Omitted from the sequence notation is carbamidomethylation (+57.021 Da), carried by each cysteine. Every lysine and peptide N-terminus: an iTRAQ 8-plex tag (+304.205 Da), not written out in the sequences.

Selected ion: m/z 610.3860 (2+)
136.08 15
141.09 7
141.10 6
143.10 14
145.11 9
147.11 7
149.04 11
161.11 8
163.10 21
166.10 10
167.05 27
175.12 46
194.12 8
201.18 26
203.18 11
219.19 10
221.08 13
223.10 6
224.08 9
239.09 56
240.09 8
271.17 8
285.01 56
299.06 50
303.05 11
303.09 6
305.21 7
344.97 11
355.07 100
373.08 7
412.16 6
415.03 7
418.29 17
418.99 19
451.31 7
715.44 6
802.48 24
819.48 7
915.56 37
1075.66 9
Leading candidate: LSSGVALLR
P(correct): 0.90
Lower-ranked matches: none
PTMs: only the fixed ones
Bonds covered: 4 of 8
From protein: 60 kDa heat shock protein homolog 2, mitochondrial (Hsp60C, Q9VMN5)
Protein positions: 397-405
Taxon: Drosophila melanogaster
Measured neutral mass: 1218.757 Da
Residues the ladder does not order: S3-A6
Matched peaks:
175.12 y1
271.17 y2-NH3
305.21 intact tag
418.29 b1
715.44 y7
802.48 y8
819.48 b6

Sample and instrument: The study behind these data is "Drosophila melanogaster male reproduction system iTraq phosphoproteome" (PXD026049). Derived from Drosophila melanogaster. Sample conditions: material: male reproductive system (testis, accessory gland, ejaculatory duct, ejaculatory bulb); extract: TiO2 phosphopeptide enrichment; mixed conditions: Wolbachia wMel-infected and uninfected males, 3 replicates each. Peptides were produced with trypsin as the protease. How were the spectra acquired? On Q Exactive HF, using HCD.